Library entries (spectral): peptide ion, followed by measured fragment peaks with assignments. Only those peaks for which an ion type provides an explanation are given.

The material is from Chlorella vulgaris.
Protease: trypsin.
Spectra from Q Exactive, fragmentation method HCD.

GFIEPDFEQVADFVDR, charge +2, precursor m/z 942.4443
101.0714 7 immonium Q
102.0552 7 immonium E
120.0807 72 immonium F
175.1187 56 y1
177.1021 28 a2
185.0918 25 internal PD-28
187.0705 7 internal AD
205.0970 43 b2
213.0871 26 internal PD
215.1386 15 internal IE-28
228.1340 6 internal QV
243.1340 22 internal IE
290.1472 6 y2
318.1812 40 b3
334.1401 13 internal ADF
360.1552 14 internal PDF
489.1966 17 internal EPDF
536.2842 27 y4
617.2523 7 internal PDFEQ
719.3345 21 y12^2+
722.3377 26 y6
821.4157 29 y7
932.4317 15 y8-17
949.4615 20 y8
1078.5219 26 y9
1225.5707 20 y10
1340.6010 16 y11
1437.6671 100 y12
1566.6791 6 y13
1567.6871 7 y13 isotope
Reliability: 0.99